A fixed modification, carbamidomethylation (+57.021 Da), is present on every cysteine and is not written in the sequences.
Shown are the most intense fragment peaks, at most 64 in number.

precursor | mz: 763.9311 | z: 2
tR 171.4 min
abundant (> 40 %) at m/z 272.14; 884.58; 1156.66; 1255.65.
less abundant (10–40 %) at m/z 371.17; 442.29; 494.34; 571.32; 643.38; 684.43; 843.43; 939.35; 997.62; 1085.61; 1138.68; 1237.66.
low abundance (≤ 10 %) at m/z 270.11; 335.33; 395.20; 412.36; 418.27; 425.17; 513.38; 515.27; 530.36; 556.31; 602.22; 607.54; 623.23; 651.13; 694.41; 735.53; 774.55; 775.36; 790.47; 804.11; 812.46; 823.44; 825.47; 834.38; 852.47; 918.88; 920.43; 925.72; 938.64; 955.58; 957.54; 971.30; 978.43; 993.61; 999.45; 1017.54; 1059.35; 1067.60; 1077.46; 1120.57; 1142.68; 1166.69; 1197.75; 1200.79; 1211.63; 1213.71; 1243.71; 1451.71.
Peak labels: [(272.14, "y2+"), (371.17, "y3+"), (442.29, "y4+"), (571.32, "y5+"), (684.43, "y6+"), (884.58, "y8+"), (997.62, "y9+"), (1197.75, "y11+"), (530.36, "b5+"), (643.38, "b6+"), (843.43, "b8+"), (1085.61, "b10+"), (1156.66, "b11+"), (1255.65, "b12+"), (425.17, "y4-NH3+"), (825.47, "b8-H2O+"), (938.64, "b9-H2O+"), (1067.60, "b10-H2O+"), (1138.68, "b11-H2O+"), (1237.66, "b12-H2O+")]
Best candidate: ELSTVLEALEAVPR
Match confidence: 99%
Theoretical neutral mass: 1525.8352 Da | Explained intensity: 68% | Bonds covered: 8 of 13 | Observed mass: 1525.848 Da | Residues the ladder does not order: E1-S3, T4-V5, E7-A8, P13-R14

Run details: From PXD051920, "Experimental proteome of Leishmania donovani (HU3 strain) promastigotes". The sample was prepared from Leishmania donovani. Conditions of this sample: strain: HU3; material: promastigote cells; time: mid-logarithmic growth phase; medium: RPMI with 10% fetal bovine serum and hemin. The peptides result from digestion with trypsin. Data acquired on LTQ Orbitrap Velos. Fragment tolerance: 0.5 m/z.